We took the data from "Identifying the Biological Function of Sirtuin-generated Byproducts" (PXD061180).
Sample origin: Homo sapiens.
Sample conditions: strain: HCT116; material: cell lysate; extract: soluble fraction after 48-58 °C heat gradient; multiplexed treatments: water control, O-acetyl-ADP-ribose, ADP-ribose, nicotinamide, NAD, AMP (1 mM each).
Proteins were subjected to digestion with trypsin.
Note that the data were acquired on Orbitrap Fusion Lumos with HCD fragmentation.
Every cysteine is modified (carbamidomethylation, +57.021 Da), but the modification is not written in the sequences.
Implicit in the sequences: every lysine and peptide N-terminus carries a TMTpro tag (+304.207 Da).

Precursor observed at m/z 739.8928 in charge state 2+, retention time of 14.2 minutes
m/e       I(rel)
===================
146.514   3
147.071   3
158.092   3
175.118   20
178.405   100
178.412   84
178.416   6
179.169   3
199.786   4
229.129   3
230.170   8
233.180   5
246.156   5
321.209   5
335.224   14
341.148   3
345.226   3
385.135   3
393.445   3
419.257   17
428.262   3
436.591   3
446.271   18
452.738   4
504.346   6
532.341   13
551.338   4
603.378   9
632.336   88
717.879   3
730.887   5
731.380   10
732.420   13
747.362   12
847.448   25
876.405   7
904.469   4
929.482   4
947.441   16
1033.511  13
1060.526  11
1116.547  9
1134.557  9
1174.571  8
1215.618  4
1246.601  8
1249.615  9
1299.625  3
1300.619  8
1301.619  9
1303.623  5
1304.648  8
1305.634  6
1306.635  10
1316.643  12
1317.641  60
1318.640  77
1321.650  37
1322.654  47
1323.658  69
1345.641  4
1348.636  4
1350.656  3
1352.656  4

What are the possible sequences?
NLAEDGETVAR
P(correct): 99%

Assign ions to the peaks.
mz,ion
158.09,y1-NH3
175.12,y1
229.13,y2-NH3
246.16,y2
345.23,y3
419.26,b1
428.26,y4-H2O
446.27,y4
504.35,a2
532.34,b2
603.38,b3
632.34,y6
730.89,parent-H2O++
731.38,parent-NH3++
732.42,b4
747.36,y7
847.45,b5
876.41,y8
904.47,b6
947.44,y9
1033.51,b7
1060.53,y10
1116.55,b8-H2O
1134.56,b8
1215.62,b9-H2O